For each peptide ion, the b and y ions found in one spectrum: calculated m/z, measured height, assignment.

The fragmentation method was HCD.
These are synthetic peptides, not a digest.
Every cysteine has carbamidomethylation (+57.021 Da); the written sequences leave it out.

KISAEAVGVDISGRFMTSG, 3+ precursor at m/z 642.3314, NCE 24
163.07 | 25 (y2)
242.19 | 3 (b2)
264.12 | 14 (y3)
350.21 | 3 (b7^2)
378.72 | 5 (b8^2)
421.69 | 4 (y8^2)
428.25 | 3 (b9^2)
478.24 | 4 (y9^2)
485.76 | 12 (b10^2)
529.30 | 11 (b5)
542.31 | 7 (b11^2)
585.82 | 7 (b12^2)
600.34 | 9 (b6)
614.33 | 100 (b13^2)
692.38 | 7 (b14^2)
699.40 | 15 (b7)
755.35 | 19 (y7)
765.92 | 10 (b15^2)
831.44 | 27 (b16^2)
842.38 | 46 (y8)
855.49 | 10 (b9)
881.96 | 28 (b17^2)
970.52 | 29 (b10)
1070.49 | 10 (y10)

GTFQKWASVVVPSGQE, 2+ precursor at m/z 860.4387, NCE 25
148.06 | 1 (y1)
276.12 | 2 (y2)
333.14 | 3 (y3)
420.17 | 2 (y4)
434.20 | 1 (b4)
503.26 | 1 (b9^2)
517.23 | 100 (y5)
552.80 | 1 (b10^2)
562.30 | 1 (b5)
602.33 | 1 (b11^2)
616.29 | 19 (y6)
715.36 | 3 (y7)
748.38 | 3 (b6)
786.91 | 1 (b15^2)
814.43 | 1 (y8)
819.41 | 5 (b7)
901.46 | 1 (y9)
906.45 | 2 (b8)
972.50 | 1 (y10)
1005.52 | 7 (b9)
1104.58 | 12 (b10)
1203.65 | 35 (b11)
1286.67 | 1 (y12)
1300.70 | 1 (b12)
1387.74 | 1 (b13)
1444.76 | 1 (b14)

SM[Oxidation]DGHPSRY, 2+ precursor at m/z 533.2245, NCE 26
235.07 | 14 (b2)
350.10 | 10 (b3)
358.68 | 15 (y6^2)
416.19 | 16 (y7^2)
442.69 | 14 (b8^2)
522.27 | 100 (y4)
544.18 | 50 (b5)
716.35 | 14 (y6)
831.37 | 36 (y7)

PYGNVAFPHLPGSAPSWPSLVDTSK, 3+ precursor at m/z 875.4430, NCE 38
147.11 | 22 (y1)
234.14 | 12 (y2)
261.12 | 38 (b2)
318.14 | 26 (b3)
335.19 | 28 (y3)
432.19 | 36 (b4)
450.22 | 42 (y4)
492.24 | 21 (b9^2)
531.26 | 28 (b5)
549.29 | 28 (y5)
602.29 | 24 (b6)
662.37 | 14 (y6)
749.36 | 33 (b7)
846.46 | 100 (y8)
983.47 | 17 (b9)
1032.54 | 14 (y9)
1096.56 | 11 (b10)
1119.57 | 6 (y10)
1216.62 | 27 (y11)
1528.76 | 15 (y15)

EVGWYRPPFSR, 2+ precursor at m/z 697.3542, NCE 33
175.12 | 52 (y1)
229.12 | 9 (b2)
262.15 | 6 (y2)
286.14 | 11 (b3)
461.75 | 8 (y7^2)
583.30 | 13 (y9^2)
603.32 | 100 (y5)
632.83 | 86 (y10^2)
791.38 | 27 (b6)
1219.59 | 9 (b10)

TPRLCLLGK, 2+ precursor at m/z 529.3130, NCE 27
147.11 | 34 (y1)
204.13 | 100 (y2)
314.67 | 8 (b5^2)
317.22 | 22 (y3)
352.21 | 2 (y6^2)
355.21 | 3 (b3)
371.21 | 11 (b6^2)
427.75 | 4 (b7^2)
430.26 | 2 (y7^2)
430.30 | 4 (y4)
456.26 | 3 (b8^2)
468.29 | 2 (b4)
478.79 | 18 (y8^2)
590.33 | 3 (y5)
628.32 | 13 (b5)
703.42 | 4 (y6)
741.41 | 32 (b6)
854.49 | 68 (b7)
859.52 | 1 (y7)
911.51 | 33 (b8)

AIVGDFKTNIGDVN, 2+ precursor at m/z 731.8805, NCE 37
133.06 | 71 (y1)
185.13 | 100 (b2)
232.13 | 23 (y2)
284.20 | 8 (b3)
341.22 | 2 (b4)
404.18 | 2 (y4)
456.25 | 6 (b5)
517.26 | 2 (y5)
530.30 | 1 (b10^2)
603.31 | 4 (b6)
631.30 | 2 (y6)
731.41 | 5 (b7)
732.35 | 2 (y7)
832.46 | 6 (b8)
860.45 | 3 (y8)
946.50 | 8 (b9)
1007.52 | 5 (y9)
1059.58 | 3 (b10)
1116.60 | 1 (b11)
1122.54 | 1 (y10)
1179.56 | 3 (y11)
1231.63 | 8 (b12)
1278.63 | 2 (y12)

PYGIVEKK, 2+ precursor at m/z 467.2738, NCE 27
147.11 | 16 (y1)
261.12 | 28 (b2)
275.21 | 27 (y2)
318.14 | 15 (b3)
337.22 | 1 (y6^2)
404.25 | 9 (y3)
418.75 | 5 (y7^2)
431.23 | 13 (b4)
503.32 | 16 (y4)
530.30 | 7 (b5)
616.40 | 5 (y5)
659.34 | 13 (b6)
673.42 | 100 (y6)
787.43 | 6 (b7)
836.49 | 63 (y7)

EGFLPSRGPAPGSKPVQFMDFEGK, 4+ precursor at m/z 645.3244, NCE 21
147.11 | 1 (y1)
187.07 | 2 (b2)
204.13 | 1 (y2)
334.14 | 7 (b3)
437.19 | 1 (y7^2)
447.22 | 2 (b4)
480.25 | 1 (y4)
506.76 | 1 (b10^2)
522.93 | 12 (y14^3)
544.28 | 1 (b5)
555.29 | 1 (b11^2)
578.96 | 1 (y16^3)
595.27 | 1 (y5)
599.28 | 1 (y10^2)
650.00 | 1 (y18^3)
663.33 | 1 (y11^2)
679.01 | 3 (y19^3)
711.36 | 100 (y20^3)
726.31 | 1 (y6)
735.36 | 1 (y13^2)
749.05 | 9 (y21^3)
749.37 | 10 (b21^3)
783.88 | 60 (y14^2)
798.08 | 3 (y22^3)
817.08 | 1 (y23^3)
819.40 | 1 (y15^2)
844.43 | 1 (b8)
867.93 | 1 (y16^2)
873.38 | 1 (y7)
896.44 | 1 (y17^2)
1012.52 | 1 (b10)
1197.56 | 1 (y10)

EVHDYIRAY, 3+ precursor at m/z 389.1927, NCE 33
182.08 | 22 (y1)
253.12 | 4 (y2)
366.18 | 2 (b3)
409.22 | 100 (y3)
457.23 | 1 (b7^2)
469.23 | 10 (y7^2)
481.20 | 4 (b4)
522.30 | 31 (y4)
644.27 | 2 (b5)
685.37 | 7 (y5)
800.39 | 9 (y6)

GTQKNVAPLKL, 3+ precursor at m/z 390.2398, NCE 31
132.10 | 2 (y1)
159.08 | 9 (b2)
235.67 | 19 (y4^2)
260.20 | 100 (y2)
265.14 | 2 (b5^2)
287.14 | 6 (b3)
314.67 | 3 (b6^2)
373.28 | 20 (y3)
415.23 | 16 (b4)
470.33 | 77 (y4)
529.27 | 51 (b5)
541.37 | 6 (y5)
628.34 | 44 (b6)

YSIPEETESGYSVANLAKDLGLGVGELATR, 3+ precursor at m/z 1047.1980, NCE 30
175.12 | 16 (y1)
251.10 | 56 (b2)
276.17 | 8 (y2)
347.20 | 9 (y3)
364.19 | 3 (b3)
460.29 | 19 (y4)
589.33 | 5 (y5)
646.35 | 43 (y6)
664.88 | 15 (y13^2)
700.40 | 9 (y14^2)
745.42 | 13 (y7)
756.94 | 6 (y15^2)
802.44 | 72 (y8)
813.96 | 6 (y16^2)
849.48 | 14 (y17^2)
899.02 | 8 (y18^2)
915.53 | 23 (y9)
942.53 | 22 (y19^2)
972.55 | 80 (y10)
1024.06 | 10 (y20^2)
1052.57 | 27 (y21^2)
1085.63 | 52 (y11)
1096.09 | 49 (y22^2)
1160.61 | 24 (y23^2)
1200.66 | 58 (y12)
1211.13 | 41 (y24^2)
1275.66 | 35 (y25^2)
1328.75 | 35 (y13)
1340.18 | 20 (y26^2)
1388.70 | 100 (y27^2)
1399.79 | 42 (y14)
1432.71 | 3 (b28^2)
1512.87 | 11 (y15)
1626.92 | 12 (y16)
1697.95 | 14 (y17)
1797.02 | 4 (y18)
1884.05 | 5 (y19)

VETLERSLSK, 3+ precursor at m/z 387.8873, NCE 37
147.11 | 97 (y1)
229.12 | 19 (b2)
234.14 | 100 (y2)
330.17 | 16 (b3)
347.23 | 15 (y3)
416.75 | 7 (y7^2)
434.26 | 18 (y4)
467.27 | 9 (y8^2)
590.36 | 22 (y5)
719.40 | 59 (y6)
832.49 | 43 (y7)
933.54 | 6 (y8)

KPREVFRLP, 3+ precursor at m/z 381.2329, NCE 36
116.07 | 23 (y1)
229.15 | 4 (y2)
379.22 | 4 (b6^2)
385.26 | 4 (y3)
458.77 | 19 (y7^2)
507.30 | 100 (y8^2)
532.32 | 10 (y4)
631.39 | 9 (y5)
760.44 | 15 (y6)